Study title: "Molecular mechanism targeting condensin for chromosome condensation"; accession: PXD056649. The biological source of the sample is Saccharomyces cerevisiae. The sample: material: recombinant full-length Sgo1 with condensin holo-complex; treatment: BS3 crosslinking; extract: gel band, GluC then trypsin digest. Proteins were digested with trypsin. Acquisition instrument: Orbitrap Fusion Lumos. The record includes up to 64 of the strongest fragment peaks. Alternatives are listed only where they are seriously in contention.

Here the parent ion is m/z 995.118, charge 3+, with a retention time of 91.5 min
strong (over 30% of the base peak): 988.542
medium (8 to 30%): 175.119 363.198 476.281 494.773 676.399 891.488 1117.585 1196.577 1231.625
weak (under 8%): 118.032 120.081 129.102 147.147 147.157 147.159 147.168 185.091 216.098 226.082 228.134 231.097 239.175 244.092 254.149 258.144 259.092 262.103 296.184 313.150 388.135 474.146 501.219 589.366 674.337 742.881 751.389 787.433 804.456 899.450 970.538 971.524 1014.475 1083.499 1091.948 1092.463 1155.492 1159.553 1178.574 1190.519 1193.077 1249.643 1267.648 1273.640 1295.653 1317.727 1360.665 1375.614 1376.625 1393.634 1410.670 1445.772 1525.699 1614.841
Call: EEELIERDS[+79.9663]LVDDENEPSQSLISTR (0.98)
Modified residues: phosphorylation on S9
Molecular formula: C119H196N33O54P
Calculated mass: 2982.3343 Da
Matched intensity: 71%
Bonds covered: 17 of 24
Protein: Condensin complex subunit 2 (BRN1, P38170)
Position in protein: 237-261
Residues the ladder does not order: I5-R7, S9-V11, S23-T24
Assigned peaks: 175.119 y1; 185.091 internal-PS; 216.098 internal-SQ; 226.082 internal-EN-H2O; 231.097 a2; 244.092 internal-EN; 259.092 b2; 313.150 internal-PSQ; 363.198 y3; 388.135 b3; 474.146 internal-DDEN; 476.281 y4; 494.773 y9^2; 501.219 b4; 589.366 y5; 676.399 y6; 787.433 y7-NH3; 804.456 y7; 891.488 y8; 899.450 b7; 970.538 y9-H2O; 971.524 y9-NH3; 988.542 y9; 1014.475 b8; 1083.499 b9-H3PO4; 1117.585 y10; 1193.077 y21-H3PO4^2; 1196.577 b10-H3PO4; 1231.625 y11; 1295.653 b11-H3PO4; 1360.665 y12; 1375.614 b11-H2O; 1376.625 b11-H2O+i; 1393.634 b11; 1410.670 b12-H3PO4; 1525.699 b13-H3PO4